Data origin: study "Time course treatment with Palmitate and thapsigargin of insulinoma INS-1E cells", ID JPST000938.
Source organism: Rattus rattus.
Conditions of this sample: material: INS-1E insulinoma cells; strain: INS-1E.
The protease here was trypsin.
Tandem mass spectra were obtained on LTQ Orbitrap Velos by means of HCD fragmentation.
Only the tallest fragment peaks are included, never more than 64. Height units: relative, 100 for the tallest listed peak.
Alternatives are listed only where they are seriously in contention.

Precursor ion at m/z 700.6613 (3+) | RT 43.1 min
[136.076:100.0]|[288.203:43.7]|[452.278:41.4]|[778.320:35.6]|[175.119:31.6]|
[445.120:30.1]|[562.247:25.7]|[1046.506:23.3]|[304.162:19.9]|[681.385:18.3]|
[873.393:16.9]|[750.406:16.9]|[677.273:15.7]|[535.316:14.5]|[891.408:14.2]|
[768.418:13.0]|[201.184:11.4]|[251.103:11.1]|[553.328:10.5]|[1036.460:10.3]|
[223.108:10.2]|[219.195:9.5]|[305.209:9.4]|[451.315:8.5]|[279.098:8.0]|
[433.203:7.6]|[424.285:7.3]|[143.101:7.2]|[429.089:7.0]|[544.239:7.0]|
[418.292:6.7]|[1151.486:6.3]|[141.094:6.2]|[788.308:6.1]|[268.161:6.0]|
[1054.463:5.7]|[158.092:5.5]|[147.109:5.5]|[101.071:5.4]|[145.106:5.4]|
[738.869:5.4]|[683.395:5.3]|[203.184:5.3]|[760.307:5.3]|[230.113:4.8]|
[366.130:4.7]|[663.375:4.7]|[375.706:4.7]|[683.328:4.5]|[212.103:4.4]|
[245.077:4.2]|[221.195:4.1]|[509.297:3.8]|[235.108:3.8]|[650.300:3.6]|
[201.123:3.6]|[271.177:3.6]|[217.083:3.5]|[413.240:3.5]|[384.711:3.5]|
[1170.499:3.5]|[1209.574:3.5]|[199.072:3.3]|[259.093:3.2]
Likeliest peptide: (+304.21)-FTQSYDYLTDEEER (0.99)
PTMs: an iTRAQ 8-plex tag on the N-terminus; Chemical formula: C85[13C]7H134N21[15N]O34; Theoretical neutral mass: 2098.9638 Da; Precursor mass error: -0.8 ppm; Matched intensity: 72%; Bond coverage: 12 of 13; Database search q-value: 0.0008
Peak labels: Imm-Q 101.071 | Imm-Y 136.076 | y1-NH3 158.092 | y1 175.119 | internal TD-H2O 199.072 | internal TQ-H2O 212.103 | internal TD 217.083 | internal SY-CO 223.108 | internal TQ 230.113 | internal DE 245.077 | internal SY 251.103 | internal EE 259.093 | internal YD 279.098 | y2 304.162 | cleaved tag 305.209 | internal SYD 366.130 | a1 424.285 | y3 433.203 | b1 452.278 | b2-H2O 535.316 | y4-H2O 544.239 | b2 553.328 | y4 562.247 | b3-H2O 663.375 | y5 677.273 | b3 681.385 | b4-H2O 750.406 | y6-H2O 760.307 | b4 768.418 | y6 778.320 | y7-H2O 873.393 | y7 891.408 | y8-H2O 1036.460 | b6 1046.506 | y8 1054.463 | y9-H2O 1151.486 | b7 1209.574